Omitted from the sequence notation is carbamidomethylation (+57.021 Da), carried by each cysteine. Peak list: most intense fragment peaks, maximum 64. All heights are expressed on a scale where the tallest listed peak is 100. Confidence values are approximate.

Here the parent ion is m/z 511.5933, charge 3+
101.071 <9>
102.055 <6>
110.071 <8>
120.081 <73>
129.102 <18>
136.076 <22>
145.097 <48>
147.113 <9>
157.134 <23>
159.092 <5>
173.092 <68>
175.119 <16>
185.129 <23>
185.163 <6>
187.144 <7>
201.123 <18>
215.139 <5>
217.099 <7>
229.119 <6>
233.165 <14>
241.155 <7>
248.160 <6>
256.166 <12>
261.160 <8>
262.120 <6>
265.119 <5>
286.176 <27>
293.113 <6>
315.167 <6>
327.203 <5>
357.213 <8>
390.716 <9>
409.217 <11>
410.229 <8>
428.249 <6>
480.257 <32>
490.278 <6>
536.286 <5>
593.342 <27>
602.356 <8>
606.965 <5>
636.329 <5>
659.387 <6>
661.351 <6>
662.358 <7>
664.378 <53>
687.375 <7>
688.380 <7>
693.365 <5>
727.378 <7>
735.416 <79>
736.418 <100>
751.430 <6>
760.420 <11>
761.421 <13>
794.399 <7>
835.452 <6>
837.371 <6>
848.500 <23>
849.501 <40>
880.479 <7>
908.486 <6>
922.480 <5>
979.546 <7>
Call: FNYEVEFVKETK, probability 0.90
Molecular formula: C72H105N15O22
Monoisotopic mass: 1531.7559 Da
Error: +1.4 ppm
Bond coverage: 6 of 11
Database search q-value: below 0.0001
Residues the ladder does not order: F1-N2, Y3-E4, F7-E10
Peaks accounted for: 120.081 = Imm-F | 136.076 = Imm-Y | 129.102 = y1-H2O | 147.113 = y1 | 979.546 = y8 | 880.479 = y7 | 490.278 = y8 2+ | 248.160 = y2 | 751.430 = y6 | 262.120 = b2 | 102.055 = Imm-E | 636.329 = y10 2+
Likely interfering peptide: TAIAALAAYR, 2+, precursor 510.79. Ions: 173.092 = b2 | 175.119 = y1 | 286.176 = b3 | 357.213 = b4 | 409.217 = y3 | 428.249 = b5 | 480.257 = y4 | 593.342 = y5 | 664.378 = y6 | 735.416 = y7 | 848.500 = y8

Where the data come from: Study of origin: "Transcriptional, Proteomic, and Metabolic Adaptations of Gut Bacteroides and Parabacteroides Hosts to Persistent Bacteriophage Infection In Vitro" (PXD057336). Protease used: trypsin. The measurements used Orbitrap Exploris 480 as the mass spectrometer and HCD for fragmentation.